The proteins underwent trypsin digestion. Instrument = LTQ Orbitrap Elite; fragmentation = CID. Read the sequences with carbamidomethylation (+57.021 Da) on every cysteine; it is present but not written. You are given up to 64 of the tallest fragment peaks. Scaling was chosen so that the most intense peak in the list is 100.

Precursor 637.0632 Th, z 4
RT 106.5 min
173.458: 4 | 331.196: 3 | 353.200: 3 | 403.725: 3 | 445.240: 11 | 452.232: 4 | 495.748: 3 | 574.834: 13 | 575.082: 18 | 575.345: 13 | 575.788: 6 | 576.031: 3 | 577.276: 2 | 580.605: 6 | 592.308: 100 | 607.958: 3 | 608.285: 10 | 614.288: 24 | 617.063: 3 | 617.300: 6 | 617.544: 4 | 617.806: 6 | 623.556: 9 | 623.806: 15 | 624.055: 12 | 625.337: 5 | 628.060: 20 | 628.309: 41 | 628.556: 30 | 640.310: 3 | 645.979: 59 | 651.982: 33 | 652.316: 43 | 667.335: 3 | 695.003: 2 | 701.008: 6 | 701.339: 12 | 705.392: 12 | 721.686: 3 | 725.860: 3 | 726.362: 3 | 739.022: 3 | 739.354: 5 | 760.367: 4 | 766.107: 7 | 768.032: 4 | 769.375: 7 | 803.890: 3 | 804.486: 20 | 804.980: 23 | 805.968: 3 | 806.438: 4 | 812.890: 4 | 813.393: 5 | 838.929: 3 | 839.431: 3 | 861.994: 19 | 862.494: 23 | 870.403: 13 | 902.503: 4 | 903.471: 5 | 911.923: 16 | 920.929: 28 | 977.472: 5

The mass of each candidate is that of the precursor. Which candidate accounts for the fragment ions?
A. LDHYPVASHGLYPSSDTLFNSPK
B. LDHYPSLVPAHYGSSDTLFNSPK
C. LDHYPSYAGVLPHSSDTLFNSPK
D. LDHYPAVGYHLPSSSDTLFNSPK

D. Matches among the b and y ions: 19 for A, 19 for B, 19 for C and 21 for D.

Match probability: 99%
Fragment assignments: y3 +SPK = 331.196, y4 +N = 445.240, y5 +F = 592.308, y6 +L = 705.392, y6^2 = 353.200, y7 +T = 806.438, y7^2 = 403.725, y12^2 = 640.310, b10^2 = 577.276, b13^2 +LPS = 725.860, b14^2 +S = 769.375, b15^2 +S = 812.890, b16^2 +D = 870.403, b16^3 = 580.605, b17^2 +T = 920.929, b17^3 = 614.288, b18^2 +L = 977.472, b18^3 = 651.982, b19^3 +F = 701.008, b20^3 +N = 739.022, b21^3 +S = 768.032, y8-H2O^2 = 452.232, y9-H2O^2 = 495.748, b5-H2O = 608.285, b14-H2O^2 = 760.367, b15-H2O^2 = 803.890, b17-H2O^2 = 911.923, b18^3 iso1 = 652.316, b19^3 iso1 = 701.339, b13^2 iso1 = 726.362, b20^3 iso1 = 739.354, b15^2 iso1 = 813.393